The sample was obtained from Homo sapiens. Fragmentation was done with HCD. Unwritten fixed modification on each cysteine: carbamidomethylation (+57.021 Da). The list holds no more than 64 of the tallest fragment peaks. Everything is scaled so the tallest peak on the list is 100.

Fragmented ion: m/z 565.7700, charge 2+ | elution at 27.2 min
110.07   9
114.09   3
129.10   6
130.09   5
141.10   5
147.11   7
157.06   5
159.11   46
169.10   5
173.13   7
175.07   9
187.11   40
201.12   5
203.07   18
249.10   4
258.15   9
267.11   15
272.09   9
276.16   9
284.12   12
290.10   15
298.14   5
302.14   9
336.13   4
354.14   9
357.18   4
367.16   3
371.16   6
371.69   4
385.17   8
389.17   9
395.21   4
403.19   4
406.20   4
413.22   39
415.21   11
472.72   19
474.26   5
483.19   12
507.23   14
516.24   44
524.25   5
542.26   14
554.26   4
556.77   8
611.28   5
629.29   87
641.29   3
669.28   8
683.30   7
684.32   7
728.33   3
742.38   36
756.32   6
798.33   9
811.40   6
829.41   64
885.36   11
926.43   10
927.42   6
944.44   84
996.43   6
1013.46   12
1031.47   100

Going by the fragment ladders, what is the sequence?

The uncharged mass of the precursor at m/z 565.7700 (2+) is 1129.525 Da.

y series, read from the C-terminus, starting from water plus a proton (19.018):
y1 147.11: +128.09 = K
y2 276.16: +129.05 = E
y3 413.22: +137.06 = H
y4 542.26: +129.04 = E
y5 629.29: +87.03 = S
y6 742.38: +113.09 = L/I
y7 829.41: +87.03 = S
y8 944.44: +115.03 = D
y9 1031.47: +87.03 = S
How far from the last y ion to MH+? 99.06 = V

Beginning at a proton (1.007), read the b ions from the N-terminus:
b2 187.11: +186.10 = a gap consistent with S + V
b3 302.14: +115.03 = D
b4 389.17: +87.03 = S

Match = VSDSLSEHEK, mass (calc.) = 1129.525 Da. Note that the steps do not separate L from I.

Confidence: fairly high, 90%
Fragment matches: 110.07 is imm(H) | 129.10 is y1-H2O | 130.09 is y1-NH3 | 147.11 is y1 | 159.11 is a2 | 169.10 is b2-H2O | 173.13 is int(SL-CO) | 175.07 is int(SD-CO) | 187.11 is b2 | 201.12 is int(SL) | 203.07 is int(SD) | 249.10 is int(EH-H2O) | 258.15 is y2-H2O | 267.11 is int(EH) | 272.09 is int(SDS-H2O) | 276.16 is y2 | 284.12 is b3-H2O | 290.10 is int(SDS) | 302.14 is b3 | 336.13 is int(SEH-H2O) | 354.14 is int(SEH) | 371.16 is b4-H2O | 371.69 is y6(2+) | 389.17 is b4 | 395.21 is y3-H2O | 403.19 is int(SDSL) | 406.20 is y7-H2O(2+) | 413.22 is y3 | 415.21 is y7(2+) | 472.72 is y8(2+) | 483.19 is int(SEHE) | 507.23 is y9-H2O(2+) | 516.24 is y9(2+) | 524.25 is y4-H2O | 542.26 is y4 | 556.77 is precursor-H2O(2+) | 611.28 is y5-H2O | 629.29 is y5 | 742.38 is y6 | 811.40 is y7-H2O | 829.41 is y7 | 926.43 is y8-H2O | 927.42 is y8-NH3 | 944.44 is y8 | 1013.46 is y9-H2O | 1031.47 is y9